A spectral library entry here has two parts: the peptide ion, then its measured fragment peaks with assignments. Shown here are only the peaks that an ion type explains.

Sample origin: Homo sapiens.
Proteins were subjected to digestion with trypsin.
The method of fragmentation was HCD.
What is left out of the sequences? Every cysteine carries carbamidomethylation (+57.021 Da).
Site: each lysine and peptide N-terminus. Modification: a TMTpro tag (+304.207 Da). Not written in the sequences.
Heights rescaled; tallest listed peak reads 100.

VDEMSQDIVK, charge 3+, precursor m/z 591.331
198.09  3 (int. SQ-H2O)
201.07  3 (int. MS-H2O)
201.12  8 (int. DI-CO)
216.10  17 (int. SQ)
219.08  2 (int. MS)
227.07  7 (int. DE-H2O)
229.12  2 (int. DI)
244.09  13 (int. QD)
245.08  2 (int. DE)
305.22  13 (tag ion)
313.11  1 (int. SQD-H2O)
331.12  21 (int. SQD)
357.18  1 (int. QDI)
376.29  4 (a1+)
404.28  15 (b1+)
444.78  1 (y5-H2O++)
451.32  87 (y1+)
462.16  2 (int. MSQD)
519.31  30 (b2+)
550.39  92 (y2+)
620.36  10 (a3+)
630.34  1 (b3-H2O+)
648.35  100 (b3+)
663.47  12 (y3+)
751.40  12 (a4+)
761.38  3 (b4-H2O+)
778.50  14 (y4+)
779.39  58 (b4+)
838.43  3 (a5+)
848.41  12 (b5-H2O+)
866.43  19 (b5+)
889.53  2 (y5-NH3+)
906.56  2 (y5+)
994.48  3 (b6+)
1091.50  1 (b7-H2O+)
1092.49  3 (b7-NH3+)
1109.51  34 (b7+)
Reliability: firm, 99%

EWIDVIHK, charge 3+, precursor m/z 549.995
110.07  57 (imm(H))
159.09  9 (imm(W))
229.12  4 (int. ID)
251.15  4 (int. IH)
294.69  45 (y2++)
305.22  19 (tag ion)
351.24  4 (y3++)
415.20  3 (int. WID)
434.26  27 (b1+)
451.32  70 (y1+)
570.37  3 (y2-H2O+)
588.38  51 (y2+)
592.34  5 (a2+)
620.34  41 (b2+)
701.46  11 (y3+)
705.43  2 (a3+)
733.42  12 (b3+)
800.53  3 (y4+)
848.45  100 (b4+)
915.56  6 (y5+)
919.52  6 (a5+)
947.51  29 (b5+)
1060.60  6 (b6+)
Reliability: firm, 99%

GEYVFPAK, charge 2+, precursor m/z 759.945
120.08  4 (imm(F))
136.08  4 (imm(Y))
169.10  1 (int. PA)
217.13  1 (int. FP-CO)
245.13  1 (int. FP)
293.11  2 (int. EY)
305.21  13 (tag ion)
362.24  10 (b1+)
451.32  38 (y1+)
463.28  10 (a2+)
491.28  31 (b2+)
522.36  7 (y2+)
601.40  2 (y3-H2O+)
619.41  100 (y3+)
626.35  15 (a3+)
654.34  62 (b3+)
725.42  17 (a4+)
735.40  1 (b4-H2O+)
748.47  1 (y4-H2O+)
750.94  1 (precursor-H2O++)
753.41  74 (b4+)
766.48  47 (y4+)
865.55  6 (y5+)
872.48  15 (a5+)
900.48  58 (b5+)
997.53  2 (b6+)
1028.61  5 (y6+)
1040.57  1 (a7+)
1068.57  5 (b7+)
1157.65  1 (y7+)
Reliability: firm, 99%

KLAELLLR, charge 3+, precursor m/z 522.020
112.09  7 (imm(R-NH3))
175.12  100 (y1+)
271.18  10 (y2-NH3+)
288.20  12 (y2+)
461.32  10 (b3++)
514.37  27 (y4+)
525.84  75 (b4++)
582.39  67 (b5++)
638.93  15 (b6++)
714.45  16 (y6+)
827.54  21 (y7+)
Reliability: firm, 99%